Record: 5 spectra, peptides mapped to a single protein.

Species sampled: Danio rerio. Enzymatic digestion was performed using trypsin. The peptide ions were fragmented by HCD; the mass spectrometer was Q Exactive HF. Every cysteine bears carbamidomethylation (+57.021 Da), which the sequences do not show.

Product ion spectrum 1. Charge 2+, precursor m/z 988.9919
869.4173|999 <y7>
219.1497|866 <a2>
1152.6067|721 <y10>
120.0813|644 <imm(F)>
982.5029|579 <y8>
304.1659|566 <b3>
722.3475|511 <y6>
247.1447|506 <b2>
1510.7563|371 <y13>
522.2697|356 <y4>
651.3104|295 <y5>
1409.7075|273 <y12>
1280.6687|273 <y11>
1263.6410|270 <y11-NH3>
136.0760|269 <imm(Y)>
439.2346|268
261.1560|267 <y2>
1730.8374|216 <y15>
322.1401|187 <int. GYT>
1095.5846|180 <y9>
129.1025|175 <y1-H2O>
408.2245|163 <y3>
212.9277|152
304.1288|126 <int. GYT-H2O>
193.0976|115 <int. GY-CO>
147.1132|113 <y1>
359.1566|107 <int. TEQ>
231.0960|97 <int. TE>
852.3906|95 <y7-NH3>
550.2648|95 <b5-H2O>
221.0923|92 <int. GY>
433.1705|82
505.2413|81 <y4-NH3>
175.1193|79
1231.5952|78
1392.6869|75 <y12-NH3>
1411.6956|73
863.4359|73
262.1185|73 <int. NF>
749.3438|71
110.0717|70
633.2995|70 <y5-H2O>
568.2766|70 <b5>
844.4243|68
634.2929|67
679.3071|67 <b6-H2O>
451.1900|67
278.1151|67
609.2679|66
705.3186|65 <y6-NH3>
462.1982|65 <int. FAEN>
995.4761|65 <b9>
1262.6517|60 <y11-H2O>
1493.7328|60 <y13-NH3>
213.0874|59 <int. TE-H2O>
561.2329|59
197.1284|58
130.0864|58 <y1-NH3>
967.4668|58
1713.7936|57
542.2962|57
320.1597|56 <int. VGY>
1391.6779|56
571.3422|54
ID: FVGYTEQGLIFAENFNK (confidence 0.99)

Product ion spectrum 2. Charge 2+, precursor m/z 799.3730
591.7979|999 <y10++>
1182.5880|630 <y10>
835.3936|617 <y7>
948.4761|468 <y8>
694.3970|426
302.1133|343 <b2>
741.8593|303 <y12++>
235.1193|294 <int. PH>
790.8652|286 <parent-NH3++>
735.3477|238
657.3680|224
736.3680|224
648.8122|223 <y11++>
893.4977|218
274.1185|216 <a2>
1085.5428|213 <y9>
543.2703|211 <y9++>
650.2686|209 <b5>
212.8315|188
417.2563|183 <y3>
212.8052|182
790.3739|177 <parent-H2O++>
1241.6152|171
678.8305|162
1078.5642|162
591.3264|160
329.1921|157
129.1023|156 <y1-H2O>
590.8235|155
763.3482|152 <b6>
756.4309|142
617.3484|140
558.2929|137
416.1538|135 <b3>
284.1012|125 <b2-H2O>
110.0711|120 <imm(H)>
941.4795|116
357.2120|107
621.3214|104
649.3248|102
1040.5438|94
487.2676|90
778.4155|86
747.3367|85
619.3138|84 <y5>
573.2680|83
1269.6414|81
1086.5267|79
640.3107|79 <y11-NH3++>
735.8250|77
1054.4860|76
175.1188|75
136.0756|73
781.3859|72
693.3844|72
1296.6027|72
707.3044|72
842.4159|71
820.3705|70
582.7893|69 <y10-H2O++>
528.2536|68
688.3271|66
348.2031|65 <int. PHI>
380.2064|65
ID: DWNPHISESDRNK (confidence 0.99)
Likely also present: KLDYGQHVVAGTPGR (2+), giving 175.1188 = y1 | 329.1921 = y3 | 357.2120 = b3 | 657.3680 = y7 | 842.4159 = b7 | 893.4977 = y9 | 941.4795 = b8

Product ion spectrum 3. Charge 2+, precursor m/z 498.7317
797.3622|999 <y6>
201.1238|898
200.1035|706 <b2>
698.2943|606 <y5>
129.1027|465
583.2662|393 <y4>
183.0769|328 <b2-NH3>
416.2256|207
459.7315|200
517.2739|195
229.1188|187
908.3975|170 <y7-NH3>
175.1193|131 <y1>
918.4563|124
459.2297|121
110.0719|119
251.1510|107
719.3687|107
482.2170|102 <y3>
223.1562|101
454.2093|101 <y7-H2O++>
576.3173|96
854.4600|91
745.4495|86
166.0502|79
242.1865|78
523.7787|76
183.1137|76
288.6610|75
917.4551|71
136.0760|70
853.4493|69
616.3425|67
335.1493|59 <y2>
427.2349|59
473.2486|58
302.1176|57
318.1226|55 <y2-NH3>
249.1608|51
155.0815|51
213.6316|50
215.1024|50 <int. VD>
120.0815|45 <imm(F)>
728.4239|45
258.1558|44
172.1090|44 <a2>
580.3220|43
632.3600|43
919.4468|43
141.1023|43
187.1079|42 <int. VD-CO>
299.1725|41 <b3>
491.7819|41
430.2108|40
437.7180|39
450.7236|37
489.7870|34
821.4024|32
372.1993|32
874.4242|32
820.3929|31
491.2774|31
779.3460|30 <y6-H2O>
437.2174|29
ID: AQVDTFCR (confidence 0.99)

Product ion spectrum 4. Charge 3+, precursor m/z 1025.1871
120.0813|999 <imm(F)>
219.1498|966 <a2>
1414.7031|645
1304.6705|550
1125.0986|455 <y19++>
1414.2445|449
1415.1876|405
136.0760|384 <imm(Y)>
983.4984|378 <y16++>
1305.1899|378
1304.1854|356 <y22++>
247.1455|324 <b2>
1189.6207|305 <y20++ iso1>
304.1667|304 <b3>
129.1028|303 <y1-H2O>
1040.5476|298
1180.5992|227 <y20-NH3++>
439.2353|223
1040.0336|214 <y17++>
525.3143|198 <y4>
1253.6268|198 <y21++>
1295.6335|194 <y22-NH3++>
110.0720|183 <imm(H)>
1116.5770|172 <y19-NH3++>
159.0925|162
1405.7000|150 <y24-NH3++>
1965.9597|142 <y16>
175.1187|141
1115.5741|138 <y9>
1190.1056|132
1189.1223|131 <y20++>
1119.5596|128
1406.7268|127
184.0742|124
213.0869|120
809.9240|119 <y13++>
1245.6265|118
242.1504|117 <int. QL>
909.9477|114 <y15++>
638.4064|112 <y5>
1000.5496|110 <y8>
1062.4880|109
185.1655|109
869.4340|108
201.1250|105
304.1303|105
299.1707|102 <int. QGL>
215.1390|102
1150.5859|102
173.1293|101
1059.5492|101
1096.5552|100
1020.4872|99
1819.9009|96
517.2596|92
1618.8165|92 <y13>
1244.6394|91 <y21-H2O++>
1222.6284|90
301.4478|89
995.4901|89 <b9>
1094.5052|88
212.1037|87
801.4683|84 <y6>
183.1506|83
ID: FVGYTEQGLIFAENFNKDQAYLHQLK (confidence 0.99)

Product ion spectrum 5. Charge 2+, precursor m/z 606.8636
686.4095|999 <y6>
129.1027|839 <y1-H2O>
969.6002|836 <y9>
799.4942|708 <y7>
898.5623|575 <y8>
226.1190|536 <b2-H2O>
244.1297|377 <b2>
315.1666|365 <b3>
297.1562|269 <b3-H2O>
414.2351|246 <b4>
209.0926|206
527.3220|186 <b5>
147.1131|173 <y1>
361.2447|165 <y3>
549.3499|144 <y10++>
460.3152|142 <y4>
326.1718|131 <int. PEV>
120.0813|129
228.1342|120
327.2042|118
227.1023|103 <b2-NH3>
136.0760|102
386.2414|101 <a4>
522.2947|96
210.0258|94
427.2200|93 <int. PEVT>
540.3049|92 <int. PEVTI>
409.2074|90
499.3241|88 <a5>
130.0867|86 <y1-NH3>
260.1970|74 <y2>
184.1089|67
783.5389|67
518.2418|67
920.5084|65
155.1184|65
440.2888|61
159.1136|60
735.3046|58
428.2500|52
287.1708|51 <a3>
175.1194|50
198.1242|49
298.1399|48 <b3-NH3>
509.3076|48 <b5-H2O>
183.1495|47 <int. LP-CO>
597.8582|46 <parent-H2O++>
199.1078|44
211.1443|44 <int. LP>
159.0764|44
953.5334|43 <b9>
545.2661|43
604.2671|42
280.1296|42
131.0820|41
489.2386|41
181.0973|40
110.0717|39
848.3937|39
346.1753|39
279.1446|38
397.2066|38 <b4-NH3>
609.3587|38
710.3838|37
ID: DKAVLPEVTIK (confidence 0.99)

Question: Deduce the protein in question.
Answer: MHC class II antigen (mhc2dab, Q8MGW8).

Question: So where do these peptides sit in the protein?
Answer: FVGYTEQGLIFAENFNK (64-80), FVGYTEQGLIFAENFNKDQAYLHQLK (64-89), AQVDTFCR (90-97), DKAVLPEVTIK (109-119), DWNPHISESDRNK (204-216).

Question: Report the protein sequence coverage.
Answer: The peptides include 58 of the 250 residues of the protein (23%).